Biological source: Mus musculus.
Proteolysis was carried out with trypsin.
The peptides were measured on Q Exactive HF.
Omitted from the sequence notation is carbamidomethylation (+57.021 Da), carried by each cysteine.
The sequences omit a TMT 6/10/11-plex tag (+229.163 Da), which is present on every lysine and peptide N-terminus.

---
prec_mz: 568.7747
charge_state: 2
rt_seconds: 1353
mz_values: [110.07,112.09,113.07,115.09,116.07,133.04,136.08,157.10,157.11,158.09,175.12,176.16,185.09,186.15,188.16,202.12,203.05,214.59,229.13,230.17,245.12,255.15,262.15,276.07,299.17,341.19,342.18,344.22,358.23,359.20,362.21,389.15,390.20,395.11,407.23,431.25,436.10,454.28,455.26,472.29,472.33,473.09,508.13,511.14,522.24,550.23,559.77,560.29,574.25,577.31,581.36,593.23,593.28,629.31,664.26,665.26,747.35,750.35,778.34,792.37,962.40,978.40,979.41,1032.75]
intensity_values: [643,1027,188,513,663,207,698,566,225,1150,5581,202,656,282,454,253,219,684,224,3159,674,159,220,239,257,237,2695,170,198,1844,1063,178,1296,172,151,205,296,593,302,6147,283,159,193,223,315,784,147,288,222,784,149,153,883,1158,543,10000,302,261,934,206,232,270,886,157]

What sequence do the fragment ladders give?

Converting the precursor at m/z 568.7747 (2+) to neutral mass gives 1135.535 Da.

y-ion ladder, read starting at the C-terminus, from H2O plus a proton (19.018):
y1 175.12: +156.10 = R
y2 262.15: +87.03 = S
y3 359.20: +97.05 = P
y4 472.29: +113.09 = L/I
y6 747.35: +275.06 = a gap that could be C(+57.02) + D
From: last y ion; to: whole peptide (MH+); difference: 389.19 = C(+57.02) with the terminal +229.16

In the b series, reading runs from the N-terminus and begins at a proton (1.007):
b1 390.20: +389.19 = C(+57.02) with the terminal +229.16
b2 550.23: +160.03 = C(+57.02)
b3 665.26: +115.03 = D
b4 778.34: +113.08 = L/I
From: last b ion; to: whole peptide (MH+ - H2O); difference: 340.19 = a stretch of undetermined residues

Match = CCDIPSR, mass (calc.) = 1135.532 Da. Caveat: nothing in these steps tells L from I.

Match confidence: 99%
Marked peaks: 175.12 = y1, 262.15 = y2, 359.20 = y3, 472.29 = y4, 747.35 = y6, 390.20 = b1, 550.23 = b2, 665.26 = b3, 778.34 = b4, 157.11 = y1-H2O, 158.09 = y1-NH3, 245.12 = y2-NH3, 341.19 = y3-H2O, 342.18 = y3-NH3, 454.28 = y4-H2O, 455.26 = y4-NH3, 362.21 = a1, 522.24 = a2, 750.35 = a4, 559.77 = p-H2O++, 157.10 = int(PS-CO), 185.09 = int(PS), 276.07 = int(CD), 389.15 = int(CDI), 112.09 = immonium R-NH3, 133.04 = immonium C(cam), 230.17 = whole tag